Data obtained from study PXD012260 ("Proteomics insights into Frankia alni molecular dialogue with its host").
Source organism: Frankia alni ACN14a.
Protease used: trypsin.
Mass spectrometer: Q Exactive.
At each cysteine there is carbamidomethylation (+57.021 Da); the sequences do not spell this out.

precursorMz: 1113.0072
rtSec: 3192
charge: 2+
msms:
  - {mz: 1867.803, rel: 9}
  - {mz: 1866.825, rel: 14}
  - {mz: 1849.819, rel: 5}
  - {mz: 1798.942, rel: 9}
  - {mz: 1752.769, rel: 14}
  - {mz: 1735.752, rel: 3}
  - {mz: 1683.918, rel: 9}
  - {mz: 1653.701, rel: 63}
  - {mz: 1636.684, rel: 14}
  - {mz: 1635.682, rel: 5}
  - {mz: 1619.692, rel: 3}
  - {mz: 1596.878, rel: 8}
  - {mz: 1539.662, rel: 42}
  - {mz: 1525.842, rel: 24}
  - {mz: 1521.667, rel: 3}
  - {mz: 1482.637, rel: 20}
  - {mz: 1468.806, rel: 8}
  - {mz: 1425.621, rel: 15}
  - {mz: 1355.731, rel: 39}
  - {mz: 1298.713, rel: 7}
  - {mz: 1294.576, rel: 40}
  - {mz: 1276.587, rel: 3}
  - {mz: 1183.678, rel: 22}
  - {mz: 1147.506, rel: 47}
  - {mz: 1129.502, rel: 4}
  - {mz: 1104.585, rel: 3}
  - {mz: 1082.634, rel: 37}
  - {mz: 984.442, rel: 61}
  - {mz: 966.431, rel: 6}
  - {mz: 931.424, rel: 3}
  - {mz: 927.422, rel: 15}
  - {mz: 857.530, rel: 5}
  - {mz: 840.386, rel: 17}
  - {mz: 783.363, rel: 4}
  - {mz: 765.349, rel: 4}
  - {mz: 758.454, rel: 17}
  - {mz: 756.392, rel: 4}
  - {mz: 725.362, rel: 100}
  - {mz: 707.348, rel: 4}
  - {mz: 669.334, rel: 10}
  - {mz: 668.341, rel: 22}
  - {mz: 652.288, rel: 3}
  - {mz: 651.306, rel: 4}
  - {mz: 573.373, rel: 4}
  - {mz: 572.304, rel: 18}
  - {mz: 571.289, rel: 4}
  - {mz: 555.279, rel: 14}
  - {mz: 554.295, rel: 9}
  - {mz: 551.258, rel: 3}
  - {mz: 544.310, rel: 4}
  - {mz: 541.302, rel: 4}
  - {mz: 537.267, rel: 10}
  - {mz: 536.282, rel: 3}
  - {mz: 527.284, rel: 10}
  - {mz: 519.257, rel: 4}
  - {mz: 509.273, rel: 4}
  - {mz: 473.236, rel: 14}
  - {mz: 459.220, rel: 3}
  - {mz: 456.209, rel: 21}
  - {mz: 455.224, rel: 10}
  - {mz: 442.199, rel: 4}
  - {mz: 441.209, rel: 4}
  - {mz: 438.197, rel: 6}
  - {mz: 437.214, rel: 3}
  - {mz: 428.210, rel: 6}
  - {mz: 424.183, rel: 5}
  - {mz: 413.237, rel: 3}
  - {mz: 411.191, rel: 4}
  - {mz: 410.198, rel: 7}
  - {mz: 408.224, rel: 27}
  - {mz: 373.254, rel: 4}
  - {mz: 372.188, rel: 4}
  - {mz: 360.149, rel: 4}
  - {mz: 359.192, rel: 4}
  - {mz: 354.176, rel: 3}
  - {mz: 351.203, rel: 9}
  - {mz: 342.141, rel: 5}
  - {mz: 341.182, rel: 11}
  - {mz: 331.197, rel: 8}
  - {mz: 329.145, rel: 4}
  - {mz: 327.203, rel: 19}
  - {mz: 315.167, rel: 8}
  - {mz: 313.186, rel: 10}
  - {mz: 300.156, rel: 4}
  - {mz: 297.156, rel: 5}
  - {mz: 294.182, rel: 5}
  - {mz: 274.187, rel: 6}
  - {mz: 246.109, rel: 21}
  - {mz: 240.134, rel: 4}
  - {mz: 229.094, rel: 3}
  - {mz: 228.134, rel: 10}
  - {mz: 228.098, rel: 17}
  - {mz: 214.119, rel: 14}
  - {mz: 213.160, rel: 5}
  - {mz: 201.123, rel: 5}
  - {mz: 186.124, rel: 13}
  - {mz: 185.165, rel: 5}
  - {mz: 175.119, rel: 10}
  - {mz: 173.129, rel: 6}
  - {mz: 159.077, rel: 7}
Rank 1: TGSINVNGGMFYGSDGPYGGFK (near certain)
Elemental formula: C99H141N25O32S; Monoisotopic mass: 2223.9895 Da; Share of listed intensity explained: 66%; Taxon: Frankia alni; Measured neutral mass: 2224.000 Da; Order not fixed by the main ion series: T1-G2, F21-K22
Fragment assignments: y7 (725.362), y16 (1653.701), y10 (984.442), y11 (1147.506), y15 (1539.662), y12 (1294.576), y4 (408.224), y6 (668.341), b3 (246.109), b5-NH3 (456.209), y14 (1482.637), int(INV) (327.203), b6 (572.304), b3-H2O (228.098), y8 (840.386), y9 (927.422), y13 (1425.621), int(NV) (214.119), y17 (1752.769), b6-NH3 (555.279), b5 (473.236), y18 (1866.825), int(NV-CO) (186.124), b4-H2O (341.182), int(IN) (228.134), b5-H2O (455.224), b6-H2O (554.295), y3 (351.203), int(SIN) (315.167), a4 (331.197), b2 (159.077), int(SI-CO) (173.129), y10-H2O (966.431), y16-H2O (1635.682), y2 (294.182), int(SIN-H2O) (297.156), int(SI) (201.123), b9-NH3 (783.363), b4 (359.192), a6 (544.310), y11-H2O (1129.502), int(GSIN) (372.188), y5 (571.289), y17-NH3 (1735.752), int(NGG) (229.094), b10 (931.424)